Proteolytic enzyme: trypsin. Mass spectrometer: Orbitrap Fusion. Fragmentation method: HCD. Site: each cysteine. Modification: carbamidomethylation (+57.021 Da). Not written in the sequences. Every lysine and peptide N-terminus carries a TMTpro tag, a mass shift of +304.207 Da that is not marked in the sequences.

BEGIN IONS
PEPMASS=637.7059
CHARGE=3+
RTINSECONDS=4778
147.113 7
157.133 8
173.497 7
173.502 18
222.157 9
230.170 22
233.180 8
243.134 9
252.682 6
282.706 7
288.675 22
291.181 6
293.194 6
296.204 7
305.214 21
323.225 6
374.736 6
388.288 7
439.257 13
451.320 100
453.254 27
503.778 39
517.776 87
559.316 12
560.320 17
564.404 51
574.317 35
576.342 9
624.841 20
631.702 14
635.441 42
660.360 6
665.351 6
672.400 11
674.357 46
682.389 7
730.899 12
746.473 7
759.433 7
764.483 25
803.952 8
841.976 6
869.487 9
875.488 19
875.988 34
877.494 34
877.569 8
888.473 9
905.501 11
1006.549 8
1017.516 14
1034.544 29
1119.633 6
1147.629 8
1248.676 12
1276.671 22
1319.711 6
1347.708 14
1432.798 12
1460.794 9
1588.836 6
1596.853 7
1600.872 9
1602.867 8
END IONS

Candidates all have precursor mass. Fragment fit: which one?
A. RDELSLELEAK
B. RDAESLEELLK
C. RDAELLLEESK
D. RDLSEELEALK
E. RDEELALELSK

Answer: D
Matched b and y ions: 10 for A, 9 for B, 5 for C, 19 for D and 5 for E.

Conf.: 99%
Annotation:
ion	m/z
internal EL	243.134
y2(2+)	282.706
b2(2+)	288.675
intact tag	305.214
y1	451.320
b5(2+)	453.254
b6(2+)	517.776
b2-NH3	559.316
y2	564.404
b7(2+)	574.317
b2	576.342
precursor-H2O(3+)	631.702
y3	635.441
b9-H2O(2+)	665.351
b3-NH3	672.400
b9(2+)	674.357
b10(2+)	730.899
y4-H2O	746.473
b4-NH3	759.433
y4	764.483
y5	877.569
b5-NH3	888.473
b5	905.501
a6	1006.549
b6-NH3	1017.516
b6	1034.544
a7	1119.633
b7	1147.629
a8	1248.676
b8	1276.671
a9	1319.711
b9	1347.708
y10-H2O	1432.798
b10	1460.794